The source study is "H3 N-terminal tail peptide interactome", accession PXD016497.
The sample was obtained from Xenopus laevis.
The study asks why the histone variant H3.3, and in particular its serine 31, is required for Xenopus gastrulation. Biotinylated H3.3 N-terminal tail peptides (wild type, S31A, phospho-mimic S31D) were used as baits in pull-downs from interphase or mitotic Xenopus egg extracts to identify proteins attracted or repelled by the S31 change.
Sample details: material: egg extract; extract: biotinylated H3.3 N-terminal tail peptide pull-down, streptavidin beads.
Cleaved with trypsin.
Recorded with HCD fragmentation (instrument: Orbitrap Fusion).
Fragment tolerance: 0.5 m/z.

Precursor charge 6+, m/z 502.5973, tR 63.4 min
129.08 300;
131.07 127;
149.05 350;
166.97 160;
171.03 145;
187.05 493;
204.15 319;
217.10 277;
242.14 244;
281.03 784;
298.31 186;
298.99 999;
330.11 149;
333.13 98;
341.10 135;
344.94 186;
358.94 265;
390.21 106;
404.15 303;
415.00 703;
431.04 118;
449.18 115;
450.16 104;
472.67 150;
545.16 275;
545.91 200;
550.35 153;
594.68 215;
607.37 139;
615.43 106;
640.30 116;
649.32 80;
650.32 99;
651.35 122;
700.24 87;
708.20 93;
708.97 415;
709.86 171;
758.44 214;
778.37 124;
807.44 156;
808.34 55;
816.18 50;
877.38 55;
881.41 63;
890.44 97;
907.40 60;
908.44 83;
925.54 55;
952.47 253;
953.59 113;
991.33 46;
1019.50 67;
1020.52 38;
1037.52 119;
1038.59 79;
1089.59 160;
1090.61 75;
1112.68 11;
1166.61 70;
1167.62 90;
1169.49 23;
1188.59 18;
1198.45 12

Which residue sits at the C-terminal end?
Lysine, symbol K.

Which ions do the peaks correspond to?
y2 +GK at 204.15, y3 +E at 333.13, y4 +A at 404.15, y6 +HV at 640.30, y8 +QI at 881.41, y9 +A at 952.47, y10 +H at 1089.59, y11 +V at 1188.59, y12^2 +L at 651.35, y13^2 +D at 708.97, y14^2 +V at 758.44, y15^2 +D at 816.18, b2 +LQ at 242.14, b3 +V at 341.10, b5 +EH at 607.37, b7 +TV at 807.44, b8 +T at 908.44, b9 +E at 1037.52, b10 +E at 1166.61, y1-H2O at 129.08, b8-H2O at 890.44, b9-H2O at 1019.50, b7 M+1 at 808.34, y9 M+1 at 953.59, b9 M+1 at 1038.59, y10 M+1 at 1090.61

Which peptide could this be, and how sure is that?
* LQVEHTVTEEITDVDLVHAQIHVAEGK - 99%

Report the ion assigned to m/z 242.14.
It is b2 at m/z 242.14: the first 2 residues (LQ), charge 1+.